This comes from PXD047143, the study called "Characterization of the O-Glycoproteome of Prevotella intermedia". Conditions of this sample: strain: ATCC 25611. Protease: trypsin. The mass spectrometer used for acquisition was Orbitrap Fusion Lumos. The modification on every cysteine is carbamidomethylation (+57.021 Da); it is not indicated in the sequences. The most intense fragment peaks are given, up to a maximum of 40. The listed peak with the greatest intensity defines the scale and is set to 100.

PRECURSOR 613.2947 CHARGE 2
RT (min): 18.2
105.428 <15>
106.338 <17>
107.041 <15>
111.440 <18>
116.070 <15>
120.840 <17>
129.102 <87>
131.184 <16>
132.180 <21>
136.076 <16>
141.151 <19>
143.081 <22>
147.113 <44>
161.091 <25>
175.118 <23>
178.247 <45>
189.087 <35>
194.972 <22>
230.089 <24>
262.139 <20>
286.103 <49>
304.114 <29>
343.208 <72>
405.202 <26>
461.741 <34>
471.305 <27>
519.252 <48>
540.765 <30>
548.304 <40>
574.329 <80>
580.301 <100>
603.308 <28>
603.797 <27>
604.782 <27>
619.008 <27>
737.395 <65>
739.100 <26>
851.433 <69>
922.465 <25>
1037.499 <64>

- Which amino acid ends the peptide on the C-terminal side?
  Lysine (K)

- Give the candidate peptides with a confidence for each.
  * STDANYGRVDK [0.99]

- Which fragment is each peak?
  129.102	y1-H2O
136.076	immonium Y
147.113	y1
161.091	a2
189.087	b2
262.139	y2
286.103	b3-H2O
304.114	b3
461.741	y8^2
519.252	y9^2
574.329	y5
604.782	parent-NH3^2
737.395	y6
851.433	y7
922.465	y8
1037.499	y9

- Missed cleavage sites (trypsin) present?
  missed=1; after R8.

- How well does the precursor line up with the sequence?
  We calculate m/z 613.2940, so the error is +1.1 ppm.